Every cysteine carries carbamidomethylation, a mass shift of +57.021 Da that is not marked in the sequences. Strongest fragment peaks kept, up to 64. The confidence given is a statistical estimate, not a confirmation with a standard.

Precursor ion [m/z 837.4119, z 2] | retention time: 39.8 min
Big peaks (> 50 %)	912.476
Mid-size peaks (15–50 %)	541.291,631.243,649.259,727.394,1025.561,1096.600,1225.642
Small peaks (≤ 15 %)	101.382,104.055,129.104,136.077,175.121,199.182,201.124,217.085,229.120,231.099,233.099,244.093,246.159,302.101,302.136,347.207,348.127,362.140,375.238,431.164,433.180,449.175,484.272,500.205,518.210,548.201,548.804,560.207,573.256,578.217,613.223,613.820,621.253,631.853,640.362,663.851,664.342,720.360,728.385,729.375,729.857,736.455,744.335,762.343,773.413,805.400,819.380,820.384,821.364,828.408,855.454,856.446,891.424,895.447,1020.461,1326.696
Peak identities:
| m/z | ion |
|---|---|
| 175.12 | y1 |
| 246.16 | y2 |
| 347.21 | y3 |
| 484.27 | y4 |
| 541.29 | y5 |
| 640.36 | y6 |
| 727.39 | y7 |
| 855.45 | y8 |
| 912.48 | y9 |
| 1025.56 | y10 |
| 1096.60 | y11 |
| 548.80 | y11(2+) |
| 1225.64 | y12 |
| 1326.70 | y13 |
| 663.85 | y13(2+) |
| 729.38 | y14(2+) |
| 217.09 | b2 |
| 348.13 | b3 |
| 449.18 | b4 |
| 578.22 | b5 |
| 649.26 | b6 |
| 762.34 | b7 |
| 895.45 | y9-NH3 |
| 720.36 | y14-H2O(2+) |
| 431.16 | b4-H2O |
| 560.21 | b5-H2O |
| 631.24 | b6-H2O |
| 744.34 | b7-H2O |
| 828.41 | precursor-H2O(2+) |
| 231.10 | int(TE) |
| 233.10 | int(MT) |
| 302.14 | int(TEA) |
| 362.14 | int(MTE) |
| 433.18 | int(MTEA) |
| 104.06 | immonium M |
Best hit: TDMTEAIGQSVGHTAR
Certainty: 99%
Molecular formula: C67H112N22O26S | Monoisotopic mass: 1672.7839 Da | Cleavages seen: 14 of 15 | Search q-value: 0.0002 | Neutral mass: 1672.809 Da | Residues the ladder does not order: T1-D2

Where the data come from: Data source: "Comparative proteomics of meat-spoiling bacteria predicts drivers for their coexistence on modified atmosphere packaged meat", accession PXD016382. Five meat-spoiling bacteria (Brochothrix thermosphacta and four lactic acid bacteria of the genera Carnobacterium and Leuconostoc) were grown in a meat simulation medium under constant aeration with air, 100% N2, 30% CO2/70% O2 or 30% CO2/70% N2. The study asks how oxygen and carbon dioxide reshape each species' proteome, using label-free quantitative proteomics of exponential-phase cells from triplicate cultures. Sample details: material: bacterial cells; medium: meat simulation medium; time: exponential growth phase. Proteolytic enzyme: trypsin. Spectra from Q Exactive HF-X, fragmentation method HCD.